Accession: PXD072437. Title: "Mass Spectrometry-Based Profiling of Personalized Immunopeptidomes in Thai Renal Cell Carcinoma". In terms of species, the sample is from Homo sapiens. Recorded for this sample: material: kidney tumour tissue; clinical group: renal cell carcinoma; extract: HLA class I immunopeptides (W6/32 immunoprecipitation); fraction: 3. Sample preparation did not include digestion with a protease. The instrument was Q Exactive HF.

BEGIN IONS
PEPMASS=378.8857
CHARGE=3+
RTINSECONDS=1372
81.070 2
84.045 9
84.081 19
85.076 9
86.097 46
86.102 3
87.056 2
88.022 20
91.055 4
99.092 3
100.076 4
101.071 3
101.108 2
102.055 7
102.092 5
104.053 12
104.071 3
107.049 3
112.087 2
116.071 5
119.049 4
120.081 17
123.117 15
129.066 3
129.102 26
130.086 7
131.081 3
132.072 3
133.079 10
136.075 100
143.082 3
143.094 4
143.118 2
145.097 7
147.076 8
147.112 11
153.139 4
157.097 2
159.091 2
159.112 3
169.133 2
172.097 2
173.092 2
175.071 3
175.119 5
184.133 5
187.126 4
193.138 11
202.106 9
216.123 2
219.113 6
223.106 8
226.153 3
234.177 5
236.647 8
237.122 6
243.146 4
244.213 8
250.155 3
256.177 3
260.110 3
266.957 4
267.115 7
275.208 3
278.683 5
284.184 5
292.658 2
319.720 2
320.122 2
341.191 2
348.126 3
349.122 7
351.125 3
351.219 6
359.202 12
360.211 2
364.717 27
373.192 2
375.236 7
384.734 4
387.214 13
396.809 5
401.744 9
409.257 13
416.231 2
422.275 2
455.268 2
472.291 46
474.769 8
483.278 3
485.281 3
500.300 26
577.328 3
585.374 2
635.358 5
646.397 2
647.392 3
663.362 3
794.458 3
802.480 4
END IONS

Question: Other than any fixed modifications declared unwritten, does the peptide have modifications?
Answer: No, none.

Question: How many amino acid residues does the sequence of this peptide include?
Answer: Residue count: 9.

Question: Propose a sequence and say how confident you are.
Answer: RVMLYPSRI
Estimated probability: 0.85
Other possibilities: nothing close

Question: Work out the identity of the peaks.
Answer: 86.097 (Imm-L/I), 104.053 (Imm-M), 112.087 (Imm-R-NH3), 120.081 (b2-NH3++), 136.075 (Imm-Y), 236.647 (y4++), 256.177 (b2), 341.191 (internal PSR), 375.236 (y3), 387.214 (b3), 455.268 (y4-NH3), 472.291 (y4), 483.278 (b4-NH3), 500.300 (b4), 635.358 (y5), 663.362 (b5)